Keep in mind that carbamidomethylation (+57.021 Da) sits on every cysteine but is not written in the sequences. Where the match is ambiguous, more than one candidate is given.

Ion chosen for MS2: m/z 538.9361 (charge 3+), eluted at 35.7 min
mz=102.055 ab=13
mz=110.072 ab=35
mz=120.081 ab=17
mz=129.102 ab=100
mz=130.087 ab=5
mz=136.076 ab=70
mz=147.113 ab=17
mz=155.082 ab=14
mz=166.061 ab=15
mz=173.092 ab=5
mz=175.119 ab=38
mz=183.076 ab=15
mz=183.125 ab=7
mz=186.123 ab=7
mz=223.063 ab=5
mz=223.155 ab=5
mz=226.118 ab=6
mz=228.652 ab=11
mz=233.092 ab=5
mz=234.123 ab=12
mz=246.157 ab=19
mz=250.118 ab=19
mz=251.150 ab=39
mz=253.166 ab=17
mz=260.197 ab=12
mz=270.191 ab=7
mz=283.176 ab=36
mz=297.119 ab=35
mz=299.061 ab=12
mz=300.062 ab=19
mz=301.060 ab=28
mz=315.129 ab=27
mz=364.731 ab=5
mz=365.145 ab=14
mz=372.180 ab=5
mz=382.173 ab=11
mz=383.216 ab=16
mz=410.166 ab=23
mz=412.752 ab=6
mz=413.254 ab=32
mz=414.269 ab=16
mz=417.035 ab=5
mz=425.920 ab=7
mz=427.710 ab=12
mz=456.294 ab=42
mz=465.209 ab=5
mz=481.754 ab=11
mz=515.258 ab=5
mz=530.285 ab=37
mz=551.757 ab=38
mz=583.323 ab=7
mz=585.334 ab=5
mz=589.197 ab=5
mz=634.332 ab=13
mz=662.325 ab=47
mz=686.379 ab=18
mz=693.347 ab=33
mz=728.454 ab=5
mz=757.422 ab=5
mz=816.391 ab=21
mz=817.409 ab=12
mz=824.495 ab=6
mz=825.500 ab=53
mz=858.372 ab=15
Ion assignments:
175.119  y1
246.157  y2
456.294  y4
228.652  y4²⁺
585.334  y5
686.379  y6
757.422  y7
270.191  b2
583.323  b5
372.180  b6²⁺
858.372  b7
465.209  b8²⁺
253.166  b2-NH3
102.055  immonium E
Putative IDs: {"LRPTDCDATEPLAR": "99%"}
Mods: only the fixed ones
Error: +2.1 ppm
Share of listed intensity explained: 17%
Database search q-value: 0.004
From protein: Histidine-rich glycoprotein (HRG, A0ABI7ZG80)
Location: 36-49
Protein's organism: Felis catus
Observed mass: 1613.786 Da

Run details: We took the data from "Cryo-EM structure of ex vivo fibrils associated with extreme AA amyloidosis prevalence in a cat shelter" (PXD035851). Source species: Felis catus. Sample details: strain: domestic short hair; material: kidney; health: AA amyloidosis with renal failure; setting: animal shelter. Digestion protease: trypsin. Recorded with HCD fragmentation (instrument: Q Exactive).